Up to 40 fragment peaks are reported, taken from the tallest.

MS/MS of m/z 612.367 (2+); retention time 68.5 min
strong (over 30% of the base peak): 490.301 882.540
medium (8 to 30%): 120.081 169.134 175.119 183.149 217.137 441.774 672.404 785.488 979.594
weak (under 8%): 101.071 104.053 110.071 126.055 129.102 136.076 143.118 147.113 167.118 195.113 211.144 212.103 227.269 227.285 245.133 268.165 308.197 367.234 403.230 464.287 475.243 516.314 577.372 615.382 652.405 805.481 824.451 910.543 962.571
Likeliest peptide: LMPPLGVLLDR [0.90]
PTMs: none | Formula: C56H98N14O14S | Theoretical neutral mass: 1222.7108 Da | Share of listed intensity explained: 83% | Bond coverage: 8 of 10 | Precursor neutral mass: 1222.719 Da | Residues the ladder does not order: L1-M2, L9-D10
Identified fragments: 104.053 immonium M, 167.118 internal-PP-CO, 175.119 y1+, 183.149 internal-PL-CO, 195.113 internal-PP, 211.144 internal-PL, 217.137 a2+, 245.133 b2+, 268.165 internal-PLG, 308.197 y5++, 367.234 internal-PLGV, 403.230 y3+, 441.774 y8++, 464.287 internal-PPLGV, 490.301 y9++, 516.314 y4+, 577.372 internal-PPLGVL, 615.382 y5+, 672.404 y6+, 785.488 y7+, 882.540 y8+, 962.571 y9-NH3+, 979.594 y9+

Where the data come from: Peptides were generated by digestion with trypsin. Fragmentation mode: HCD.